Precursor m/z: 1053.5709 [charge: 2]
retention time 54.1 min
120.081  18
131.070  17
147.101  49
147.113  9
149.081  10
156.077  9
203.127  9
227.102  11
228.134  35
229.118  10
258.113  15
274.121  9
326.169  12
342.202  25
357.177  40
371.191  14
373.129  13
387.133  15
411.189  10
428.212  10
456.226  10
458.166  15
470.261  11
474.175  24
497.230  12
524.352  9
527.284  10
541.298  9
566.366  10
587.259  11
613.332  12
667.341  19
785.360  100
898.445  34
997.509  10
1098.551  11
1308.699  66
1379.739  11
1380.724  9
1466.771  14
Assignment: VQELGLSAPLTVLPTITC(+57.02)GH
Posterior probability: 99%
PTMs: carbamidomethylation on C18
Chemical formula: C93H156N24O29S
Precursor error: +3.9 ppm
Matched intensity: 56%
From protein: Cystathionine beta-synthase (CBS, P35520)
Position in protein: 414-433
Taxon: Homo sapiens
Interpreted peaks: 156.077 [y1], 228.134 [b2], 357.177 [b3], 371.191 [internal QEL], 373.129 [y3], 428.212 [internal QELG], 470.261 [b4], 474.175 [y4], 527.284 [b5], 587.259 [y5], 785.360 [y7], 898.445 [y8], 997.509 [y9], 1098.551 [y10], 1308.699 [y12], 1379.739 [y13], 1466.771 [y14]

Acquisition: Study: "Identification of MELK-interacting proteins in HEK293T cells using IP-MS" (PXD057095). The sample is from Homo sapiens. The sample: strain: HEK293T; material: cell lysate; extract: anti-FLAG immunoprecipitate, 3×FLAG peptide eluate; time: 48 h after transfection. Peptides were produced with trypsin as the protease. Spectra were acquired by HCD fragmentation; the instrument was Q Exactive HF.